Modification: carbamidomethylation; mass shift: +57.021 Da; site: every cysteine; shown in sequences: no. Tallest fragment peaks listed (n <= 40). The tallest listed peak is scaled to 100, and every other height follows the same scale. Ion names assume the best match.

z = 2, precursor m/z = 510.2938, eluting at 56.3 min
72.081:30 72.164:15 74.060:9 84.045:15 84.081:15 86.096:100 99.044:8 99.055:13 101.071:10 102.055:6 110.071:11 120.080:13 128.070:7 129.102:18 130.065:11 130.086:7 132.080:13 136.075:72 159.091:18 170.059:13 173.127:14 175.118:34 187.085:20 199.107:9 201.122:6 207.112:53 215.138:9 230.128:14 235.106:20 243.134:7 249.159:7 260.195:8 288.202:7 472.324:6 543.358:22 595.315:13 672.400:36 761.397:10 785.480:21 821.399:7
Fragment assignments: 175.118 -> y1 | 288.202 -> y2 | 472.324 -> y4 | 543.358 -> y5 | 672.400 -> y6 | 785.480 -> y7 | 235.106 -> b2 | 207.112 -> a2 | 215.138 -> int IE-CO | 243.134 -> int IE | 84.045 -> E-H2O immonium | 86.096 -> L/I immonium | 102.055 -> E immonium | 136.075 -> Y immonium
Rank 1: AYIEALAIR, 99%
Theoretical neutral mass: 1018.5811 Da
Precursor error: -7.9 ppm
Share of listed intensity explained: 56%
Source protein: Tetratricopeptide repeat protein (NITMOv2_0020, A0A0K2G6J2)
Observed mass: 1018.573 Da
Order not shown by the fragments: A1-Y2, L6-A7

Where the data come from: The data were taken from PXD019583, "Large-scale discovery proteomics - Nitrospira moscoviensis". Sample: Nitrospira moscoviensis. Recorded for this sample: run type: fraction series; strain: M-1; genome: NZ_CP011801.1; material: cells; medium: NOB mineral salts medium with nitrite; setting: membrane bioreactor, steady state; extract: soluble protein fraction, high pH reversed-phase fractionated; fraction: high pH fraction 4. Proteins were subjected to digestion with trypsin. Acquisition instrument: Q Exactive.